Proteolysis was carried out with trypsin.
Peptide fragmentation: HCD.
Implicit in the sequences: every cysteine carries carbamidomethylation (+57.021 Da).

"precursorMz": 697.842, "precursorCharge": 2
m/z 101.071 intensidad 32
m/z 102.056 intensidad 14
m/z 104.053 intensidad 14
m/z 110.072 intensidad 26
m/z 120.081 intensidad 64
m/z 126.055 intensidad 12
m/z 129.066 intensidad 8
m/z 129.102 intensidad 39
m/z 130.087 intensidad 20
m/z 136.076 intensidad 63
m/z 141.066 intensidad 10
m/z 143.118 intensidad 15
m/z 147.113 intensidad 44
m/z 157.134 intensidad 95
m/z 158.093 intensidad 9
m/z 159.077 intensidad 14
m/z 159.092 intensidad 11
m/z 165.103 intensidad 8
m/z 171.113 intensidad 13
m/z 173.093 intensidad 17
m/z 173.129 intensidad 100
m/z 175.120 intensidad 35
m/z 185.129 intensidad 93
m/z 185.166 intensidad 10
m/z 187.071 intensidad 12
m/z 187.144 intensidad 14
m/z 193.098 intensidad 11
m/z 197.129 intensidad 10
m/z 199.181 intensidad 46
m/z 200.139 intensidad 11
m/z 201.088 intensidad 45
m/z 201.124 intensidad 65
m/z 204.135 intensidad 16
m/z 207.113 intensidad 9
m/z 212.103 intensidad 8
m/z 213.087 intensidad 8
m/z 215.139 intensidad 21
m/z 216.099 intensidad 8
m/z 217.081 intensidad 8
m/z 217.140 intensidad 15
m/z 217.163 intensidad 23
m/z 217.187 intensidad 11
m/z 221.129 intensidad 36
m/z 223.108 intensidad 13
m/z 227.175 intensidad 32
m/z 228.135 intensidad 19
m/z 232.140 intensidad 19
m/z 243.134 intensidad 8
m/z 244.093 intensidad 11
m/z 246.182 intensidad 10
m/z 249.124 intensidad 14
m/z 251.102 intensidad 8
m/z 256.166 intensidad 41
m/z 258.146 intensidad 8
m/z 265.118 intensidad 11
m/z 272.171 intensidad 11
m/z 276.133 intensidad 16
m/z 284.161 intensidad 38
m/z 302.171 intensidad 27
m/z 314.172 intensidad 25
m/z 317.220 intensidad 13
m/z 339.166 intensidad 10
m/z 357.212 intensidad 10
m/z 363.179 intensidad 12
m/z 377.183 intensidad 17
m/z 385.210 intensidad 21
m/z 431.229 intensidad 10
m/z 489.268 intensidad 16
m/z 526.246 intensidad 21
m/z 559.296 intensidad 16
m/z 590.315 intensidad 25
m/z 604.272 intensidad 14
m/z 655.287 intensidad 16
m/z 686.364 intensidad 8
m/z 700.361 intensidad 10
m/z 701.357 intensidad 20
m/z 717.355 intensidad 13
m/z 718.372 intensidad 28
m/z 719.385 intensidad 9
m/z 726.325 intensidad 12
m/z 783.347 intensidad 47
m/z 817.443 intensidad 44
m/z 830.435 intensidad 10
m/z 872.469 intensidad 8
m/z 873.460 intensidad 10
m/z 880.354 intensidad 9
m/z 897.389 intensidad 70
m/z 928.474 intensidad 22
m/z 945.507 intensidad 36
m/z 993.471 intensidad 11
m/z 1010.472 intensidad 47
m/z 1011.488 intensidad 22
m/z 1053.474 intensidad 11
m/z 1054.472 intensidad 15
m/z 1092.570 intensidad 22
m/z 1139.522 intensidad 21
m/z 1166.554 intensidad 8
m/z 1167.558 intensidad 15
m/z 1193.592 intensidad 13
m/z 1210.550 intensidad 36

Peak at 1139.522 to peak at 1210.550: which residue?
Gap: 71.028 | Match: alanine (A) | Residue mass: 71.037

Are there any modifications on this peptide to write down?
No modifications to list.

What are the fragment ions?
y1 (175.120), y2 (232.140), y3 (363.179), y4 (526.246), y5 (655.287), y6 (726.325), y7 (783.347), y8 (897.389), y9 (1010.472), y10 (1139.522), y11 (1210.550), b2 (185.129), b3 (256.166), b4 (385.210), y1-17 (158.093), y8-17 (880.354), a2 (157.134), a4 (357.212), IAE internal (314.172), Imm-E (102.056), Imm-M (104.053), Imm-Y (136.076)

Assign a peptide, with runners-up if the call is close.
AIAELNGAEYMGR, 0.99

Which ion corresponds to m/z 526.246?
Ion: y4. m/z: 526.246. Corresponds to the last 4 residues (YMGR), charge 1+.